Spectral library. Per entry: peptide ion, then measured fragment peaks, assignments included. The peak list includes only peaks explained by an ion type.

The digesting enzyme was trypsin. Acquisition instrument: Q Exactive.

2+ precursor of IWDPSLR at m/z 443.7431
112.087 13 R-17 immonium
158.092 36 y1-17
159.091 110 W immonium
173.129 20 int SL-28
175.119 186 y1
183.113 42 int SL-18
201.124 54 int SL
228.134 15 y4-17^2
271.176 16 y2-17
272.176 120 a2
288.204 43 y2
300.169 39 b2
302.115 14 int WD
375.236 13 y3
454.276 17 y4-18
455.262 58 y4-17
472.288 999 y4
587.314 137 y5
773.393 121 y6
ID confidence: confident, 99%

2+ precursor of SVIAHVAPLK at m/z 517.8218
110.072 379 H immonium
129.102 949 y1-18
130.087 370 y1-17
147.113 609 y1
159.113 999 a2
187.108 600 b2
209.103 115 int AH
237.135 69 int HV
242.186 50 y2-18
260.199 92 y2
300.195 199 b3
308.172 180 int AHV
322.187 133 int IAH
332.709 180 y6^2
357.249 282 y3
368.229 159 y7^2
379.207 181 int AHVA
421.256 112 int VIAH
424.770 163 y8^2
428.287 344 y4
480.297 40 a5
508.288 131 b5
527.346 185 y5
589.341 60 b6-18
607.357 153 b6
664.419 233 y6
678.397 236 b7
735.454 371 y7
848.539 292 y8
ID confidence: confident, 99%

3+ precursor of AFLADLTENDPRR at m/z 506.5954
112.087 30 R-17 immonium
120.081 999 F immonium
157.134 87 int LA-28
175.119 298 y1
185.129 72 int LA
191.118 798 a2
201.124 109 int DL-28
214.640 246 y3^2
219.113 423 b2
229.120 28 int DL
231.096 23 int TE
233.165 92 int FL-28
254.160 58 int PR
261.160 22 int FL
300.155 134 int LAD
329.175 30 y5^2
332.198 69 b3
410.264 34 y3-18
411.243 166 y3-17
428.272 598 y3
444.218 114 y7^2
460.168 74 int TEND
491.757 25 y8-18^2
500.763 448 y8^2
558.276 248 y9^2
593.794 660 y10^2
640.315 32 y5-17
650.336 465 y11^2
769.355 27 y6-17
786.384 28 y6
870.409 80 y7-17
887.425 37 y7
ID confidence: confident, 99%

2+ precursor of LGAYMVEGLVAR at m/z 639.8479
136.076 999 Y immonium
171.113 659 b2
175.119 495 y1
242.151 390 b3
246.158 72 y2
292.129 261 int GAY
515.326 509 y5
644.371 635 y6
743.440 786 y7
874.481 816 y8
1037.541 330 y9
1165.601 394 y11
ID confidence: confident, 99%

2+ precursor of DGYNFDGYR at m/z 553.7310
120.081 39 F immonium
136.076 999 Y immonium
145.061 35 a2
158.092 30 y1-17
173.056 28 b2
175.119 161 y1
193.098 68 int GY-28
221.092 36 int GY
247.107 23 y4-17^2
278.115 37 int YN
336.119 13 b3
395.204 286 y3
493.203 25 y4-17
510.232 119 y4
657.300 164 y5
754.316 82 y6-17
771.341 250 y6
934.402 30 y7
ID confidence: confident, 99%